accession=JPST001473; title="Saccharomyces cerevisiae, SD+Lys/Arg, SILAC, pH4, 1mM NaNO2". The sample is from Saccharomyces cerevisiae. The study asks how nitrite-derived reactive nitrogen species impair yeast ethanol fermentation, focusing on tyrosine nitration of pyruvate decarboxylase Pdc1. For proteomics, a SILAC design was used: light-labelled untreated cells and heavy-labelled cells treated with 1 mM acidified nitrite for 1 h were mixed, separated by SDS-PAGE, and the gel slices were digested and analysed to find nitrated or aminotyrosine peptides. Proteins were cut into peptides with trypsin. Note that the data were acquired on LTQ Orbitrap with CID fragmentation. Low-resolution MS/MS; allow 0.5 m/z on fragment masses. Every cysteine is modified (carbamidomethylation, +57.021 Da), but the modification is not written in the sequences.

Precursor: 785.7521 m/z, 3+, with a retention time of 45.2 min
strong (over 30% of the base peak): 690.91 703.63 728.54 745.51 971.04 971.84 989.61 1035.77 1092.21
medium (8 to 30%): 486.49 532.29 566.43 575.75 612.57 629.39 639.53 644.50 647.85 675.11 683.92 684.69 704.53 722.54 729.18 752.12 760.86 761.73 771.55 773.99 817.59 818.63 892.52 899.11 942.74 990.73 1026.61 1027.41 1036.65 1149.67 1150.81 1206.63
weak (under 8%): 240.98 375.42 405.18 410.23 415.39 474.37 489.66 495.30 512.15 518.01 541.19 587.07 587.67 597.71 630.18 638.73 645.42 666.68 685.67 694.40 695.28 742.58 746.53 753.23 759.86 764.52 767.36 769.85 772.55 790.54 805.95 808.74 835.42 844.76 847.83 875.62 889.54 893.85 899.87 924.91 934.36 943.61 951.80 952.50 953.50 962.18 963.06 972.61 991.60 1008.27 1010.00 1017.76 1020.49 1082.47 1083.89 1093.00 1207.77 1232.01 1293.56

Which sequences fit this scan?
TAIEGSYIDKKCPFTGLVSIR [very strong]

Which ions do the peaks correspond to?
y3 = 375.42; b4 = 415.39; y4 = 474.37; y10-H2O^2 = 566.43; y10^2 = 575.75; y11^2 = 639.53; y6 = 644.50; y6+i = 645.42; y17^3 = 647.85; b12-H2O^2 = 675.11; b12^2 = 683.92; y18^3 = 690.91; y12^2 = 703.63; y7 = 745.51; y7+i = 746.53; y13-H2O^2 or y20^3 = 752.12; y13^2 = 760.86; b14^2 = 805.95; y14^2 = 817.59; b8 = 835.42; y8 = 892.52; y15^2 = 899.11; y16^2 = 942.74; y17^2 = 971.04; y9 = 989.61; y9+i = 990.73; y18^2 = 1035.77; y19^2 = 1092.21; y10 = 1149.67; y10+i = 1150.81; b11 = 1206.63; b11+i = 1207.77

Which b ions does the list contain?
b4, b8, b11, b12 and b14.